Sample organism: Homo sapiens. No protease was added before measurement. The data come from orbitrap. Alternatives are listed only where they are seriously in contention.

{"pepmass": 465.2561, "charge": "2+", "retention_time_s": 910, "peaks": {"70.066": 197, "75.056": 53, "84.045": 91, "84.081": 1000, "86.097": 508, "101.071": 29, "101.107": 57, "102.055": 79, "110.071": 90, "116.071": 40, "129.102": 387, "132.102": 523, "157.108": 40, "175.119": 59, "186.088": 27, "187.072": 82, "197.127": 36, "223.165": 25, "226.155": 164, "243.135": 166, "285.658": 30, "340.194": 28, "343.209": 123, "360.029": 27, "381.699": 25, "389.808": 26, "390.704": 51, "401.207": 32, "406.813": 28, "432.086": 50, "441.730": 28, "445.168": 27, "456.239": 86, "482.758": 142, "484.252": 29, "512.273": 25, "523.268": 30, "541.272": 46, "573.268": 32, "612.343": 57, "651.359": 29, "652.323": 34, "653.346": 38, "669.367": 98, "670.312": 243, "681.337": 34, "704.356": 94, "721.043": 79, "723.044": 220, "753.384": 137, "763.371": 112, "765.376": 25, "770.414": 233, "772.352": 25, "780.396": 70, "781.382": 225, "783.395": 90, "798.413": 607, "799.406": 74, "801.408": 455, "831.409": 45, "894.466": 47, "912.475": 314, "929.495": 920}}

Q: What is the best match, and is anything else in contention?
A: KPKNGSGEL
Conf.: firm

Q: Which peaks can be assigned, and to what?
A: 70.066 -> imm. P, 84.045 -> imm. E-H2O, 84.081 -> imm. K-NH3, 86.097 -> imm. L/I, 101.107 -> a1, 102.055 -> imm. E, 132.102 -> y1, 226.155 -> b2, 243.135 -> y2-H2O, 390.704 -> b8-H2O^2, 401.207 -> y8^2, 484.252 -> internal PKNGS, 541.272 -> internal PKNGSG, 612.343 -> b6, 651.359 -> b7-H2O, 669.367 -> b7, 704.356 -> y7, 770.414 -> a8, 780.396 -> b8-H2O, 781.382 -> b8-NH3, 783.395 -> y8-H2O, 798.413 -> b8, 801.408 -> y8

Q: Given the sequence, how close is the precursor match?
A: The deviation from the calculated m/z of 465.2562 is -0.2 ppm.

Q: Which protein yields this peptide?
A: Sal-like protein 2 (SALL2, Q9Y467), residues 349 to 357.